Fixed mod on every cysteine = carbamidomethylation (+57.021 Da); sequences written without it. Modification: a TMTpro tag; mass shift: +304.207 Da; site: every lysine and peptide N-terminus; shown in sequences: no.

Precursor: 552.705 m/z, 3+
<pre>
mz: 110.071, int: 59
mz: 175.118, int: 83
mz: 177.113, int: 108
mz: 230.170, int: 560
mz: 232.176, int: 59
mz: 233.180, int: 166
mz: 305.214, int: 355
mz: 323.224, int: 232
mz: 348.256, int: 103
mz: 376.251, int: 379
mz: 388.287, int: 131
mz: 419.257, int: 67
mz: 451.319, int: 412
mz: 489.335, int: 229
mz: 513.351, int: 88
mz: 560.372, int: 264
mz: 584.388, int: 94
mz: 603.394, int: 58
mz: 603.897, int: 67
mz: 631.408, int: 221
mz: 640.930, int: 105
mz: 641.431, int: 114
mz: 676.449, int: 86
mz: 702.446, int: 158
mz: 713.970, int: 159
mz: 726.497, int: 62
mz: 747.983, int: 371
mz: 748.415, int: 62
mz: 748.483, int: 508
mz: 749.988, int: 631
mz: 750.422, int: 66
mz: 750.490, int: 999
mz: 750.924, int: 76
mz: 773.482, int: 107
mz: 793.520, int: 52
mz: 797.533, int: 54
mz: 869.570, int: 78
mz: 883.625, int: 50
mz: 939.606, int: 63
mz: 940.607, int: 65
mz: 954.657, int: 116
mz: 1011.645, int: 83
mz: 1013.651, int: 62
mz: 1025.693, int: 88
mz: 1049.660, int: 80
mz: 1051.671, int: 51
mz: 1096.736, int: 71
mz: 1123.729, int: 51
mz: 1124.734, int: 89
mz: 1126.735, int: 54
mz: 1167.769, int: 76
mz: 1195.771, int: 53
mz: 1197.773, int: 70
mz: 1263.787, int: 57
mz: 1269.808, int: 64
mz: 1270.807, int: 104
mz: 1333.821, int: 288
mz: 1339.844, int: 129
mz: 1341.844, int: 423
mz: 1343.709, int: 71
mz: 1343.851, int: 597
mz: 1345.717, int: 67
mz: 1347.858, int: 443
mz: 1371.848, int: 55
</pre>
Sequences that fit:
1) ALAAAAKK: secure
Chemical formula: C57[13C]21H137N13[15N]6O18 | Calculated monoisotopic mass: 1655.0916 Da | Share of listed intensity explained: 29% | Backbone bonds with an ion: 7 of 7 | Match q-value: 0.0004 | Observed mass: 1655.093 Da | Order not shown by the fragments: none
Ion assignments:
<pre>
mz: 110.071, int: 59 = ?
mz: 175.118, int: 83 = ?
mz: 177.113, int: 108 = ?
mz: 230.170, int: 560 = ?
mz: 232.176, int: 59 = ?
mz: 233.180, int: 166 = ?
mz: 305.214, int: 355 = cleaved tag
mz: 323.224, int: 232 = ?
mz: 348.256, int: 103 = a1
mz: 376.251, int: 379 = b1
mz: 388.287, int: 131 = ?
mz: 419.257, int: 67 = ?
mz: 451.319, int: 412 = y1
mz: 489.335, int: 229 = b2
mz: 513.351, int: 88 = y4²⁺
mz: 560.372, int: 264 = b3
mz: 584.388, int: 94 = y6²⁺
mz: 603.394, int: 58 = b7²⁺
mz: 603.897, int: 67 = b7²⁺ isotope
mz: 631.408, int: 221 = b4
mz: 640.930, int: 105 = y7²⁺
mz: 641.431, int: 114 = y7²⁺ isotope
mz: 676.449, int: 86 = ?
mz: 702.446, int: 158 = b5
mz: 713.970, int: 159 = ?
mz: 726.497, int: 62 = ?
mz: 747.983, int: 371 = ?
mz: 748.415, int: 62 = ?
mz: 748.483, int: 508 = ?
mz: 749.988, int: 631 = ?
mz: 750.422, int: 66 = ?
mz: 750.490, int: 999 = ?
mz: 750.924, int: 76 = ?
mz: 773.482, int: 107 = b6
mz: 793.520, int: 52 = ?
mz: 797.533, int: 54 = ?
mz: 869.570, int: 78 = ?
mz: 883.625, int: 50 = y2
mz: 939.606, int: 63 = ?
mz: 940.607, int: 65 = ?
mz: 954.657, int: 116 = y3
mz: 1011.645, int: 83 = ?
mz: 1013.651, int: 62 = ?
mz: 1025.693, int: 88 = y4
mz: 1049.660, int: 80 = ?
mz: 1051.671, int: 51 = ?
mz: 1096.736, int: 71 = y5
mz: 1123.729, int: 51 = ?
mz: 1124.734, int: 89 = ?
mz: 1126.735, int: 54 = ?
mz: 1167.769, int: 76 = y6
mz: 1195.771, int: 53 = ?
mz: 1197.773, int: 70 = ?
mz: 1263.787, int: 57 = ?
mz: 1269.808, int: 64 = ?
mz: 1270.807, int: 104 = ?
mz: 1333.821, int: 288 = ?
mz: 1339.844, int: 129 = ?
mz: 1341.844, int: 423 = ?
mz: 1343.709, int: 71 = ?
mz: 1343.851, int: 597 = ?
mz: 1345.717, int: 67 = ?
mz: 1347.858, int: 443 = ?
mz: 1371.848, int: 55 = ?
</pre>

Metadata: Sample origin: Homo sapiens. Protease: trypsin. Fragment spectra were generated by HCD and measured on Orbitrap Exploris 480.